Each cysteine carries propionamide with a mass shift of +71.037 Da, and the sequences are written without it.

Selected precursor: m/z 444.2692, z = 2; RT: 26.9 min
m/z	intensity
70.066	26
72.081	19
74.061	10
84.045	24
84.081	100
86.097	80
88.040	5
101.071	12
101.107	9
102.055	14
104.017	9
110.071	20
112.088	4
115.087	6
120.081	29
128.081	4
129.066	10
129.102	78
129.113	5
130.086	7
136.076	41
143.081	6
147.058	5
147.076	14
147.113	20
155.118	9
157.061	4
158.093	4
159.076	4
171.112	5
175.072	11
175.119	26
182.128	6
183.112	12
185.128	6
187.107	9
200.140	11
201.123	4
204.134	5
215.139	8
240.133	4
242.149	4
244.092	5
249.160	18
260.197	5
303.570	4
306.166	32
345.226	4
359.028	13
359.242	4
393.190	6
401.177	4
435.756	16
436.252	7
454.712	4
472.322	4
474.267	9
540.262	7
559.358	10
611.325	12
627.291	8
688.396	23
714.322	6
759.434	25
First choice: KAESILAR 0.99
Molecular formula: C38H70N12O12 | Calculated mass: 886.5236 Da | Error: +0.3 ppm | Matched intensity: 41% | Bonds covered: 6 of 7 | Precursor neutral mass: 886.524 Da | Residues the ladder does not order: L6-A7
Assigned peaks:
84.045  immonium E-H2O
84.081  immonium K-NH3
86.097  immonium L/I
101.107  a1+
102.055  immonium E
112.088  immonium R-NH3
129.113  immonium R
158.093  y1-NH3+
175.119  y1+
182.128  b2-H2O+
183.112  b2-NH3+
200.140  b2+
359.242  y3+
435.756  prec-NH3++
472.322  y4+
559.358  y5+
688.396  y6+
759.434  y7+

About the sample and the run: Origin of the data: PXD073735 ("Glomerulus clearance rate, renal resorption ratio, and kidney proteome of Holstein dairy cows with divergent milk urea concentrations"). The sample derives from Bos taurus. The sample: strain: German Holstein; material: kidney cortex and medulla; medium: total mixed ration, 15% crude protein. The protease here was trypsin. Instrument: Q Exactive HF.